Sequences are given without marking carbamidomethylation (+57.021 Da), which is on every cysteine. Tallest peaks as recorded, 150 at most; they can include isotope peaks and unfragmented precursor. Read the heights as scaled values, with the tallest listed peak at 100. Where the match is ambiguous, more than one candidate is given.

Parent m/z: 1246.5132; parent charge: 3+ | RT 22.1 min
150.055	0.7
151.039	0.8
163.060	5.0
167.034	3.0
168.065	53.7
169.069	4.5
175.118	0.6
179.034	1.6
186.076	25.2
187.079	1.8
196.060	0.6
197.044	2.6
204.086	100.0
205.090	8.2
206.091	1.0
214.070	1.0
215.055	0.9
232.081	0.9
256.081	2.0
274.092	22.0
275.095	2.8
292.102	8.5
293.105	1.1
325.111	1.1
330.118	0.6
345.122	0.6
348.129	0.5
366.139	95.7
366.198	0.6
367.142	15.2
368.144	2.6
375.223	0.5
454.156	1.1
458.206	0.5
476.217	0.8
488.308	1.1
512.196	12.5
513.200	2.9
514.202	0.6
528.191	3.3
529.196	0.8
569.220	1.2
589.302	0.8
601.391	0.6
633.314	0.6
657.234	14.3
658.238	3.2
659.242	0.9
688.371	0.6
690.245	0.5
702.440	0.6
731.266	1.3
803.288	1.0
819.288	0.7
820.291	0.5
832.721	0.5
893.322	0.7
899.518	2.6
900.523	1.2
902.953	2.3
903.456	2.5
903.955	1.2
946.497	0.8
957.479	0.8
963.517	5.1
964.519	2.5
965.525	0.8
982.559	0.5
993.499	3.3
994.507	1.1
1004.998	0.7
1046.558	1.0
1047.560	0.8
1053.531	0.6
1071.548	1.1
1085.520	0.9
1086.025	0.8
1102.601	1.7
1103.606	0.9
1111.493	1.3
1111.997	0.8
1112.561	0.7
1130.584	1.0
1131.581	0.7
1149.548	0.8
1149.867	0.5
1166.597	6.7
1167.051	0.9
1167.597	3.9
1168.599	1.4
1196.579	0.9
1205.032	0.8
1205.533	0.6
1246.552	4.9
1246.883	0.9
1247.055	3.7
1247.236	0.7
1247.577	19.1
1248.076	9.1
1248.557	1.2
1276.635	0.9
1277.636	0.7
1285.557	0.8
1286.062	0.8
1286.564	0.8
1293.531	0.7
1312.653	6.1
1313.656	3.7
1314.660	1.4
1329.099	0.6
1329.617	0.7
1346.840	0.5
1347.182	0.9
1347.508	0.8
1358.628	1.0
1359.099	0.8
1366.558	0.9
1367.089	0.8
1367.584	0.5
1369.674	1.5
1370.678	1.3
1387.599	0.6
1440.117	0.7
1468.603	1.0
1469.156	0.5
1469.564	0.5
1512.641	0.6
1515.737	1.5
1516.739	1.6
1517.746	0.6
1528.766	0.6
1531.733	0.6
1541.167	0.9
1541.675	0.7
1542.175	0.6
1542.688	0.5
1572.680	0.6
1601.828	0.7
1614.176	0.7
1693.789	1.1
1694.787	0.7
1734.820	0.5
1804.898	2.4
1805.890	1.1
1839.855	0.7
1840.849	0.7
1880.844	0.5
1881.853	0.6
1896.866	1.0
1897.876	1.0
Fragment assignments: none made
Rank 1: no reliable match
Precursor neutral mass: 3736.518 Da

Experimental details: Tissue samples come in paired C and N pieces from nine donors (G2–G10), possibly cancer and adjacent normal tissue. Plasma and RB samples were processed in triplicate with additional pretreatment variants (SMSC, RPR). The proteins were cleaved with trypsin. How were the ions fragmented? By HCD.